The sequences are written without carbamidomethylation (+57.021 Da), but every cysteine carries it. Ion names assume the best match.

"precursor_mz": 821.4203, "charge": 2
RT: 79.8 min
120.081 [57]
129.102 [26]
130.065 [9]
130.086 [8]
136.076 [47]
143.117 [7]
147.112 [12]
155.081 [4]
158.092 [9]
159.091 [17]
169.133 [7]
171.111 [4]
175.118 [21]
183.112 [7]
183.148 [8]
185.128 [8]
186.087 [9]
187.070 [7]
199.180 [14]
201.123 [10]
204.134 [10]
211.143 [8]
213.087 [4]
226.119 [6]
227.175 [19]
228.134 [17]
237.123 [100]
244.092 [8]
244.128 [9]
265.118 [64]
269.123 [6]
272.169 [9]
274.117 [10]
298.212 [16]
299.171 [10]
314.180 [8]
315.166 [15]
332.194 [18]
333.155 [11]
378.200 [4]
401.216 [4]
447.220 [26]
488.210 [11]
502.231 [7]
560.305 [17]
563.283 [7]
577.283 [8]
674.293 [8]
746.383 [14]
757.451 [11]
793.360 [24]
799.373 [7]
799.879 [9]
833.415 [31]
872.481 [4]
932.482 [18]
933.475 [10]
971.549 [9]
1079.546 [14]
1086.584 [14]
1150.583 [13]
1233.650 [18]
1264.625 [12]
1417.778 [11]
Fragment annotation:
147.112,y(1)
204.134,y(2)
332.194,y(3)
447.220,y(4)
560.305,y(5)
746.383,y(6)
833.415,y(7)
932.482,y(8)
1079.546,y(9)
1150.583,y(10)
1264.625,y(11)
265.118,b(2)
378.200,b(3)
563.283,b(5)
129.102,y(1)-H2O
130.086,y(1)-NH3
314.180,y(3)-H2O
315.166,y(3)-NH3
237.123,a(2)
158.092,int. NA-CO
186.087,int. NA
228.134,int. IN
244.092,int. DQ
274.117,int. SW
299.171,int. INA
333.155,int. NAF
502.231,int. SWLD
120.081,imm F
136.076,imm Y
159.091,imm W
Top candidate: TYINAFVSWLDQGK (confidence 99%)
Monoisotopic mass: 1640.8199 Da
Precursor error: +3.8 ppm
Share of listed intensity explained: 65%
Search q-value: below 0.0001
Source protein: Uncharacterized protein (PTTT1_LOCUS7803, A0A8J9S126)
Residues: 61-74
Order not shown by the fragments: T1-Y2

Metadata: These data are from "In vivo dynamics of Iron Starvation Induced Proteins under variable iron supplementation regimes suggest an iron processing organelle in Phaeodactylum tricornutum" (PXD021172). Derived from Phaeodactylum tricornutum. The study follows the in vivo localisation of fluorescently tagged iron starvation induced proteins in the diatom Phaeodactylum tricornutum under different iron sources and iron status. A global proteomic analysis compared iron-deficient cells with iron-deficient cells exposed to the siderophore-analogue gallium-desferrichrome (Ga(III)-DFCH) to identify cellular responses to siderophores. Conditions of this sample: material: cells. Peptides were produced with trypsin as the protease. Instrument = Q Exactive Plus.